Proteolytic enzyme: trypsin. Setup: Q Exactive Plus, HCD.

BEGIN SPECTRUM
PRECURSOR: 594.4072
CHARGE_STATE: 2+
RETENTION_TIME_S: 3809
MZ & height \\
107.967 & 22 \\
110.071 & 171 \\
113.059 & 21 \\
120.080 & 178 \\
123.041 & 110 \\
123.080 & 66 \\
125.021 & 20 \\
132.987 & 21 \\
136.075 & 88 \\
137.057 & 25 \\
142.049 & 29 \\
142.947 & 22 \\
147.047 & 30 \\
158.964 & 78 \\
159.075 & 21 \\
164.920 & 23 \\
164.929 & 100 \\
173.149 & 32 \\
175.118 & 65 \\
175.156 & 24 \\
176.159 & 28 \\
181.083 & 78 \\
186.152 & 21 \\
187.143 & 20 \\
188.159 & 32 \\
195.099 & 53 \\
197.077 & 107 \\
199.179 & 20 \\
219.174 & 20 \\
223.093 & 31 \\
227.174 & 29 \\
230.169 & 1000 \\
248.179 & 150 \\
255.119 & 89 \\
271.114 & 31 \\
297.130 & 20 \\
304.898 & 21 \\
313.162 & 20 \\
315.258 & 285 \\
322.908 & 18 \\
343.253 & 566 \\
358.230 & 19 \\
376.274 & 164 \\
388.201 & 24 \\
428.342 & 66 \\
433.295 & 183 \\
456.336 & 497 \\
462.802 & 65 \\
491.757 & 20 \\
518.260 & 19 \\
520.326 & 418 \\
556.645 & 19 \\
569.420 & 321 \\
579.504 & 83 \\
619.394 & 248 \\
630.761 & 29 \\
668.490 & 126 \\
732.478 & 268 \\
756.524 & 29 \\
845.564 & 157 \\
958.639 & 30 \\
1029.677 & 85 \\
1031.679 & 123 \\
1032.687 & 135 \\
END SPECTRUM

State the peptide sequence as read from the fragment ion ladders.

Precursor at m/z 594.4072 and 2+, hence neutral mass 1186.800 Da.

y ions: C-terminus first, starting mass water plus a proton (19.018):
y1 376.274: +357.256 = K(+229.16)
y2 433.295: +57.021 = G
y3 520.326: +87.031 = S
y4 619.394: +99.068 = V
y5 732.478: +113.084 = L/I
y6 845.564: +113.086 = L/I
MH+ exceeds the last y ion by 342.24, corresponding to L/I with the terminal +229.16

b-ion ladder, read starting at the N-terminus, from a single proton (1.007):
b1 343.253: +342.246 = L/I with the terminal +229.16
b2 456.336: +113.083 = L/I
b3 569.420: +113.084 = L/I
b4 668.490: +99.070 = V
Spacing between the final b ion and MH+ minus water: 501.31 = residues left unassigned

The matching sequence is [TMT6plex]-LILVSGK[TMT6plex], which has a calculated mass of 1186.805 Da. The ladders do not distinguish L from I.

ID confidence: 98%
Peak identities: 199.18 -> int(IL-CO), 227.17 -> int(IL), 230.17 -> whole tag, 315.26 -> a1, 343.25 -> b1, 358.23 -> y5-NH3^2, 376.27 -> y1, 428.34 -> a2, 433.30 -> y2, 456.34 -> b2, 520.33 -> y3, 569.42 -> b3, 619.39 -> y4, 668.49 -> b4, 732.48 -> y5, 845.56 -> y6